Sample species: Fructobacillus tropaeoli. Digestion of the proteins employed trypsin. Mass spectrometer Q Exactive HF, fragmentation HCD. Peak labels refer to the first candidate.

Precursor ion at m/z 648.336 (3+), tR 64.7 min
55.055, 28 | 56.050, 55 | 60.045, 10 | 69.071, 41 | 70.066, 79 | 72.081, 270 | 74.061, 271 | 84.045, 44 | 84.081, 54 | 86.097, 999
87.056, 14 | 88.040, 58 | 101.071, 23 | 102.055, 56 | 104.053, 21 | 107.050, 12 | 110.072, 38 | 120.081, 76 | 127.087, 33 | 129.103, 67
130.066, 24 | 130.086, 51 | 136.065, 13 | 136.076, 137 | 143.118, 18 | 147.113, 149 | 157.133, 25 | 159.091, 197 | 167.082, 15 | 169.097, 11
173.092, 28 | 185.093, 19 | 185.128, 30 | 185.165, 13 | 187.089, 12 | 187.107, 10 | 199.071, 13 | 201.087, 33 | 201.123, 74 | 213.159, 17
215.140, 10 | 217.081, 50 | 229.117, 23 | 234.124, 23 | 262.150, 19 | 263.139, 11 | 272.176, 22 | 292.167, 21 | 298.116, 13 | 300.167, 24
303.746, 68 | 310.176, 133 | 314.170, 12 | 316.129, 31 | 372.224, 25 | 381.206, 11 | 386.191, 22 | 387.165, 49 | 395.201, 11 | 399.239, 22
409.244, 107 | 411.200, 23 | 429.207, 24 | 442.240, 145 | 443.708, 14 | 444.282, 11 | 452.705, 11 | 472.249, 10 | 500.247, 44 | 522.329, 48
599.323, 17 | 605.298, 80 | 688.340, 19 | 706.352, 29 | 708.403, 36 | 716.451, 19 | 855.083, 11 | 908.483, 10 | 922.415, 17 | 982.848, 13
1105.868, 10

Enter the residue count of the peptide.
Residue count: 16.

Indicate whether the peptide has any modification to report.
No, there is none to report.

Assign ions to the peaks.
* 72.081 = imm V
* 74.061 = y_1(2+)
* 84.045 = imm E-18
* 84.081 = imm K-17
* 86.097 = imm L/I
* 88.040 = imm D
* 102.055 = imm E
* 127.087 = b_2-17(2+)
* 129.103 = y_1-18
* 130.086 = y_1-17
* 136.076 = imm Y
* 147.113 = y_1
* 157.133 = int(IA-28)
* 159.091 = imm W
* 173.092 = int(AE-28)
* 185.128 = int(IA)
* 185.165 = int(IV-28)
* 199.071 = int(TD-18)
* 201.087 = int(AE)
* 201.123 = int(DI-28)
* 213.159 = int(IV)
* 217.081 = int(TD)
* 229.117 = int(DI)
* 263.139 = int(VY)
* 292.167 = y_2-18
* 310.176 = y_2
* 314.170 = int(IAE)
* 316.129 = int(EW)
* 387.165 = int(AEW)
* 395.201 = b_7-18(2+)
* 399.239 = int(WIV)
* 409.244 = y_3
* 442.240 = b_4
* 452.705 = b_8-18(2+)
* 500.247 = int(IAEW)
* 522.329 = y_4
* 605.298 = b_5
* 688.340 = b_6-18
* 706.352 = b_6
* 708.403 = y_5
* 908.483 = y_7
* 922.415 = b_8

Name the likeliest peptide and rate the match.
* RIGDYTTDIAEWIVYK (confident, 99%)

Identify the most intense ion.
Ion imm L/I is the peak at m/z 86.097: the immonium ion of leucine or isoleucine.